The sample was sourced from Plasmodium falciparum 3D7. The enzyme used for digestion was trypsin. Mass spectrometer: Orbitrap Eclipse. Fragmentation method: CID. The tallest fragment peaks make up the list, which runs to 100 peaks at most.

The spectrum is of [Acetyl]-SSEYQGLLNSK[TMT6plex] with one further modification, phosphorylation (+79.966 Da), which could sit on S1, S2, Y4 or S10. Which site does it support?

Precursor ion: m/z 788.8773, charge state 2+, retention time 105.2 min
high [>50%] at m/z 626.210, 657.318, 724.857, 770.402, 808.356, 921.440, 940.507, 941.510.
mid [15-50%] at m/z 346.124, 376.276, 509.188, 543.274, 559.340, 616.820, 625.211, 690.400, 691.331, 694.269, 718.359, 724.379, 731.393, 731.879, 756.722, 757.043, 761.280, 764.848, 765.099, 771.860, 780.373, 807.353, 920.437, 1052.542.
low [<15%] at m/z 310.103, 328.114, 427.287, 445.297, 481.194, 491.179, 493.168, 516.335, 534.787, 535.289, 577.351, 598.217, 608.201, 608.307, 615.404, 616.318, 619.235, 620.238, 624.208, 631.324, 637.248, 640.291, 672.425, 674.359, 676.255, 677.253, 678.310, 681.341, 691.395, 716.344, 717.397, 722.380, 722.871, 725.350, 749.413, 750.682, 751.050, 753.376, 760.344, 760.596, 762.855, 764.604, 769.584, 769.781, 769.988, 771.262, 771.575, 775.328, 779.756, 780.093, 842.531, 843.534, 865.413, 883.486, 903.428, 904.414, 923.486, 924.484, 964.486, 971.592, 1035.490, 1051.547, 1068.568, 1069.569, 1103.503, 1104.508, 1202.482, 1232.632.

Judged by y3 at 657.318, y4 at 770.402 and y6 at 940.507, the fit is to S10 and not to Y4. Take y3 at 657.318, y4 at 770.402 and y6 at 940.507: this evidence fits S10 and not S2. Modification at S10 explains y3 at 657.318, y4 at 770.402 and y6 at 940.507; modification at S1 does not. Site = S10; peptide = [Acetyl]-SSEYQGLLNS[Phospho]K[TMT6plex].

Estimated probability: 0.99
Fragment ions: 376.28 -> y1, 543.27 -> y2, 657.32 -> y3, 770.40 -> y4, 883.49 -> y5, 940.51 -> y6, 1068.57 -> y7, 534.79 -> y7^2, 616.32 -> y8^2, 346.12 -> b3, 509.19 -> b4, 637.25 -> b5, 694.27 -> b6, 807.35 -> b7, 920.44 -> b8, 445.30 -> y2-98, 559.34 -> y3-98, 640.29 -> y3-17, 672.43 -> y4-98, 753.38 -> y4-17, 842.53 -> y6-98, 923.49 -> y6-17, 1051.55 -> y7-17, 328.11 -> b3-18, 491.18 -> b4-18, 619.24 -> b5-18, 676.26 -> b6-18, 1103.50 -> b10-98, 481.19 -> a4